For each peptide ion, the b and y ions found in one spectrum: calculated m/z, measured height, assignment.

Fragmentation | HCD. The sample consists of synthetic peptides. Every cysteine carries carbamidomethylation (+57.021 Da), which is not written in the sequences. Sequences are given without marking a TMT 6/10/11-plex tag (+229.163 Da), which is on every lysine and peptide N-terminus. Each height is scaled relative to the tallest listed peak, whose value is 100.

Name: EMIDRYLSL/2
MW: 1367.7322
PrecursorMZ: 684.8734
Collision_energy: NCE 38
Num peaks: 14
132.102 15 y1
219.134 61 y2
359.213 64 b1
437.736 86 b5²⁺
490.253 39 b2
519.268 28 b6²⁺
575.810 41 b7²⁺
603.337 54 b3
619.326 41 b8²⁺
651.382 100 y5
718.364 90 b4
766.409 13 y6
879.493 17 y7
1010.534 52 y8

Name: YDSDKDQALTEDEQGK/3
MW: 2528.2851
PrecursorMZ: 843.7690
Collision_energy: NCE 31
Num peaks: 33
376.276 8 y1
393.234 8 b1
433.297 23 y2
508.260 31 b2
534.292 6 b5²⁺
561.356 21 y3
591.806 100 b6²⁺
595.292 2 b3
655.835 26 b7²⁺
690.398 38 y4
691.354 39 b8²⁺
710.319 34 b4
747.896 50 b9²⁺
798.419 22 b10²⁺
805.425 26 y5
862.941 26 b11²⁺
910.494 45 y12²⁺
920.454 57 b12²⁺
934.468 19 y6
968.007 3 y13²⁺
984.976 24 b13²⁺
1011.523 38 y14²⁺
1035.516 39 y7
1049.005 14 b14²⁺
1069.037 13 y15²⁺
1148.600 15 y8
1182.604 5 b6
1219.637 8 y9
1310.663 1 b7
1347.695 25 y10
1381.700 2 b8
1462.722 2 y11
1494.784 2 b9

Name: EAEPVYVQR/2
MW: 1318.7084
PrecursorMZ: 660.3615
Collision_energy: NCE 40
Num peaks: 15
175.119 90 y1
303.178 14 y2
359.213 60 b1
402.246 23 y3
430.250 40 b2
559.292 100 b3
565.309 9 y4
656.345 22 b4
664.378 3 y5
755.414 58 b5
761.430 54 y6
890.473 15 y7
918.477 22 b6
961.510 19 y8
1017.545 4 b7

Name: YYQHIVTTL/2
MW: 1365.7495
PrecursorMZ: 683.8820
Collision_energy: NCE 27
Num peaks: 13
233.150 9 y2
334.197 7 y3
393.234 7 b1
411.211 86 b4²⁺
433.266 6 y4
467.753 100 b5²⁺
517.287 100 b6²⁺
546.350 1 y5
556.297 2 b2
567.811 41 b7²⁺
821.414 18 b4
934.498 12 b5
1033.567 7 b6

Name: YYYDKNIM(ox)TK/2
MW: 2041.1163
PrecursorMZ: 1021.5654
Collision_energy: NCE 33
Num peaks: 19
376.276 62 y1
393.234 53 b1
477.323 36 y2
556.297 35 b2
604.875 85 y6²⁺
624.359 21 y3
653.348 9 b6²⁺
709.890 12 b7²⁺
719.360 16 b3
783.407 8 b8²⁺
825.452 21 y9²⁺
833.931 8 b9²⁺
834.387 100 b4
851.486 11 y5
1191.645 14 b5
1208.744 22 y6
1305.688 27 b6
1418.772 22 b7
1486.834 6 y8

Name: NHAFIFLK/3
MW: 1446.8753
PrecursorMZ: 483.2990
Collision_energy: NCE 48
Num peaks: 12
241.140 100 b2²⁺
276.658 26 b3²⁺
344.213 88 b1
350.192 2 b4²⁺
376.276 48 y1
480.269 5 b6²⁺
481.272 95 b2
489.360 28 y2
552.309 35 b3
636.428 14 y3
699.378 6 b4
749.512 1 y4

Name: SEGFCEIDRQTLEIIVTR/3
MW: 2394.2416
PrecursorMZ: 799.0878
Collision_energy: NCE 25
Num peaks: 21
175.119 22 y1
276.167 3 y2
446.245 11 b2
488.319 5 y4
601.403 17 y5
614.872 100 y10²⁺
662.314 13 b9²⁺
726.343 5 b10²⁺
728.928 29 y12²⁺
730.446 6 y6
843.530 5 y7
897.930 35 b13²⁺
939.408 20 b6
944.578 5 y8
954.472 19 b14²⁺
975.509 21 y16²⁺
1011.014 26 b15²⁺
1052.492 7 b7
1060.548 19 b16²⁺
1111.072 18 b17²⁺
1167.519 40 b8